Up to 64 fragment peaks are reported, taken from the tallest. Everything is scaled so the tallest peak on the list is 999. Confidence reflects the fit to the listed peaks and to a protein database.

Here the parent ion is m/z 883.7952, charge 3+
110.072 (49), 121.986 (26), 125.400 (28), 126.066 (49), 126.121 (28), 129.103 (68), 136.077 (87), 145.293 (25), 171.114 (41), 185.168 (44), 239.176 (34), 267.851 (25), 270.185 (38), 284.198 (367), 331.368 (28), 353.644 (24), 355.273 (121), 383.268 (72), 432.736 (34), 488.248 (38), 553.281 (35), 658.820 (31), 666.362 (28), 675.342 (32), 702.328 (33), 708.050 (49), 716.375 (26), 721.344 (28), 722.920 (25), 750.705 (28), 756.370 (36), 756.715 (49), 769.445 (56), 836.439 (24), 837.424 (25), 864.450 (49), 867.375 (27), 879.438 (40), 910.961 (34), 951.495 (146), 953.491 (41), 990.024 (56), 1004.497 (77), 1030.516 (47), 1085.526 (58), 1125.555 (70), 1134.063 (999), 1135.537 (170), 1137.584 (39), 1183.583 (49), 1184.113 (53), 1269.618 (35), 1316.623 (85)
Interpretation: LGLVPYGEIRDLQEDSPTLTYNR
Probability: 90%
Modifications: none
Formula: C117H185N31O39
Share of listed intensity explained: 59%
Cleavages seen: 9 of 22
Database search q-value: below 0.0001
Source protein: AIR synthase related protein, C-terminal domain (DEACI_1918, A0A8S0WNE0)
Observed mass: 2648.364 Da
Stretches of unproven order: L1-G2, Y6-E8, I9-D15, P17-T18, T20-R23
Explained peaks:
110.072 49 ?
121.986 26 ?
125.400 28 ?
126.066 49 ?
126.121 28 ?
129.103 68 ?
136.077 87 Y immonium
145.293 25 ?
171.114 41 b2
185.168 44 ?
239.176 34 ?
267.851 25 ?
270.185 38 internal-GLV
284.198 367 b3
331.368 28 ?
353.644 24 ?
355.273 121 a4
383.268 72 b4
432.736 34 y7(2+)
488.248 38 ?
553.281 35 y4
658.820 31 ?
666.362 28 y5
675.342 32 ?
702.328 33 ?
708.050 49 ?
716.375 26 internal-PYGEIR
721.344 28 ?
722.920 25 ?
750.705 28 ?
756.370 36 ?
756.715 49 ?
769.445 56 ?
836.439 24 ?
837.424 25 ?
864.450 49 y7
867.375 27 ?
879.438 40 ?
910.961 34 y15(2+)
951.495 146 y8
953.491 41 ?
990.024 56 ?
1004.497 77 ?
1030.516 47 ?
1085.526 58 y18(2+)
1125.555 70 y19-NH3(2+)
1134.063 999 y19(2+)
1135.537 170 ?
1137.584 39 ?
1183.583 49 y20(2+)
1184.113 53 ?
1269.618 35 ?
1316.623 85 ?

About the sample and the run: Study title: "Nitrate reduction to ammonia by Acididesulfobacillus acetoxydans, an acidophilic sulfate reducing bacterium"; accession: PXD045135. The sample analysed here came from Acididesulfobacillus acetoxydans. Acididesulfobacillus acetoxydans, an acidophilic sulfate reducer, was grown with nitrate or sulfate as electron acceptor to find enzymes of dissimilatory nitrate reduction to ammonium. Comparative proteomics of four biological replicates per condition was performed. Sample conditions: strain: DSM 29876; material: cells; medium: anoxic basal medium with glycerol and yeast extract; time: mid-exponential phase; treatment: nitrate as electron acceptor (20 mM nitrate). Digestion of the proteins employed trypsin. Spectra from Orbitrap Exploris 480, fragmentation method HCD.